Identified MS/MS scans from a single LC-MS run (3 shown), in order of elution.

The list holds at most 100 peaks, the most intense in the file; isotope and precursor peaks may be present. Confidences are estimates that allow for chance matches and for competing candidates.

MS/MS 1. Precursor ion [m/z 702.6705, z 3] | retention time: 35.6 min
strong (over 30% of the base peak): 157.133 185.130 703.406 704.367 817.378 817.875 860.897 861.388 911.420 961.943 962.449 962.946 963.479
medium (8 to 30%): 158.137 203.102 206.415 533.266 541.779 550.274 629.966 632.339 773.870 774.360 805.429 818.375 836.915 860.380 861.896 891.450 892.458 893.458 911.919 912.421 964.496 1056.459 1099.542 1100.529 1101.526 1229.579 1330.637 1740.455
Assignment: ALTTSSSETEHASTAVAASER
Confidence: very likely
PTMs: none
Precursor error: +1.1 ppm
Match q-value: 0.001
Annotation: 157.13 -> a2, 158.14 -> a2 isotope, 185.13 -> b2, 533.27 -> y5, 550.27 -> y11++, 632.34 -> y6, 860.38 -> y17++, 891.45 -> y9, 892.46 -> y9 isotope, 893.46 -> y9 2nd isotope, 1099.54 -> y11

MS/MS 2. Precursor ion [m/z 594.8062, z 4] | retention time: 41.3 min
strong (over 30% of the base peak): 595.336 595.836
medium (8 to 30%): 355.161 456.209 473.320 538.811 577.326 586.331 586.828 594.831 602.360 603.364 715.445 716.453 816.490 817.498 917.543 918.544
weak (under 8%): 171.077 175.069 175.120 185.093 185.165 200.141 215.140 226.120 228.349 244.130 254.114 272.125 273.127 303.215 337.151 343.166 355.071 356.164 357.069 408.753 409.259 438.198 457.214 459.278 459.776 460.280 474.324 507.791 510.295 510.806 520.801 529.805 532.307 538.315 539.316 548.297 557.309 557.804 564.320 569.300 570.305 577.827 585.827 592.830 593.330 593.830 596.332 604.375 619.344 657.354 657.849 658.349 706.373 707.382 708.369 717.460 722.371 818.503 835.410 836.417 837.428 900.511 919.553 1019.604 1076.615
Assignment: LVKGHAYSVTGAEEVESSGSLQK
Confidence: very likely
PTMs: none
Precursor error: -0.5 ppm
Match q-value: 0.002
Annotation: 185.17 -> a2, 532.31 -> y5, 548.30 -> b11-H2O++, 557.31 -> b11++, 592.83 -> b12++, 593.33 -> b12++ isotope, 593.83 -> b12++ 2nd isotope, 619.34 -> y6, 657.35 -> b13++, 706.37 -> y7, 707.38 -> y7 isotope, 835.41 -> y8, 836.42 -> y8 isotope, 837.43 -> y8 2nd isotope

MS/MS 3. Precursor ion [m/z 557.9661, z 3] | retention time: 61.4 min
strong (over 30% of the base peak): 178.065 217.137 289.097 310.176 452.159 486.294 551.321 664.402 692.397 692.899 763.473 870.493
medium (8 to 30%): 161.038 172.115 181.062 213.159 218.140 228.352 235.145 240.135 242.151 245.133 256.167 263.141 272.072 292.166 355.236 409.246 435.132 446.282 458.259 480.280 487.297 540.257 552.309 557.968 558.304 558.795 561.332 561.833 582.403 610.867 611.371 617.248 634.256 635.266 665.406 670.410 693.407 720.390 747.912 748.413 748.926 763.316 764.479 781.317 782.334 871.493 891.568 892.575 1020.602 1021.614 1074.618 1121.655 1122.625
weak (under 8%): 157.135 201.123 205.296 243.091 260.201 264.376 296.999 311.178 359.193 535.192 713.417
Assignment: C(cam)QYVTEKVLAAVYK
Confidence: near certain
PTMs: carbamidomethylation on C1
Precursor error: +3.8 ppm
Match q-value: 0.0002
Annotation: 201.12 -> internal VT, 213.16 -> internal VL, 235.15 -> internal YV-CO, 242.15 -> internal AAV, 256.17 -> internal LAA, 263.14 -> internal YV, 272.07 -> b2-NH3, 289.10 -> b2, 292.17 -> y2-H2O, 310.18 -> y2, 311.18 -> y2 isotope, 355.24 -> internal VLAA, 359.19 -> internal TEK, 409.25 -> y3, 435.13 -> b3-NH3, 446.28 -> y8++, 452.16 -> b3, 458.26 -> internal VTEK, 480.28 -> y4, 551.32 -> y5, 557.97 -> precursor+++, 558.30 -> precursor+++ isotope, 561.33 -> y10++, 561.83 -> y10++ isotope, 610.87 -> y11++, 611.37 -> y11++ isotope, 664.40 -> y6, 665.41 -> y6 isotope, 692.40 -> y12++, 692.90 -> y12++ isotope, 747.91 -> y13-NH3++, 748.41 -> y13-NH3++ isotope, 763.32 -> b6-H2O, 763.47 -> y7, 764.48 -> y7 isotope, 781.32 -> b6, 891.57 -> y8, 892.58 -> y8 isotope, 1020.60 -> y9, 1121.66 -> y10

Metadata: The sample originates from Mus musculus. The study checks by N-glycoproteomics whether knocking out Fut8, the enzyme that adds core fucose, removes core fucosylation from mouse platelet proteins. Platelet lysates from healthy wild-type mice (n = 3) and Fut8 knockout mice (n = 3) were compared. Recorded for this sample: material: platelet lysate; extract: HILIC glycopeptide enrichment of tryptic peptides. The protein sample was treated with trypsin for digestion. Precursors were fragmented using HCD; instrument: Orbitrap Exploris 480.